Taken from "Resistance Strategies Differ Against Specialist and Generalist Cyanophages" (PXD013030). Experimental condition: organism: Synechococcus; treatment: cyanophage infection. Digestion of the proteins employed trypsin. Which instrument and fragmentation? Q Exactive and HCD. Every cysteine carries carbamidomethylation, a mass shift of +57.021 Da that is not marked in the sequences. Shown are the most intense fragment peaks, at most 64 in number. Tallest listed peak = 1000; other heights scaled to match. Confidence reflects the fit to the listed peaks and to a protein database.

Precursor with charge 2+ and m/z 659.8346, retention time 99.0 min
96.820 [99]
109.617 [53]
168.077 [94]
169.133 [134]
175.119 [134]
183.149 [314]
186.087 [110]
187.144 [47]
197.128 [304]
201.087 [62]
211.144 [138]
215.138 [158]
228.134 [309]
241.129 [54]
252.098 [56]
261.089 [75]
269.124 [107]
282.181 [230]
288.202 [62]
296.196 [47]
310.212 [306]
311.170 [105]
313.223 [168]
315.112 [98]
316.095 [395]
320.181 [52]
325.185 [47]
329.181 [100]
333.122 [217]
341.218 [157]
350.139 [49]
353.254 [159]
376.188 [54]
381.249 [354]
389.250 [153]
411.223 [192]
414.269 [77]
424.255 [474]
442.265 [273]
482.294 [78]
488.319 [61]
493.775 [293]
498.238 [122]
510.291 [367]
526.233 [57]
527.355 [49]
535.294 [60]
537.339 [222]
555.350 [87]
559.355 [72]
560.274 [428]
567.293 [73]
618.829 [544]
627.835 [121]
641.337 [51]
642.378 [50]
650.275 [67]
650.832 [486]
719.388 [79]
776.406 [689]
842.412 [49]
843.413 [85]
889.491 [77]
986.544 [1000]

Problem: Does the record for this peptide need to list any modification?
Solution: Yes. Mods: oxidation on M3.

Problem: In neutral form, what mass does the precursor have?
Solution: A neutral mass of 1317.655 Da follows from (m/z − 1.00728) × 2.

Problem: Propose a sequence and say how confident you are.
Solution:
- QGM[Oxidation]PIGCAVTLR | 99%

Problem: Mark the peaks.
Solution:
168.08	b2-H2O
175.12	y1
186.09	b2
269.12	b3-CH4SO
288.20	y2
315.11	b3-H2O
316.10	b3-NH3
333.12	b3
389.25	y3
488.32	y4
493.78	y9++
526.23	b5-NH3
535.29	y10-CH4SO++
559.36	y5
567.29	y10++
627.84	parent-CH4SO++
650.83	parent-H2O++
719.39	y6
776.41	y7
889.49	y8
986.54	y9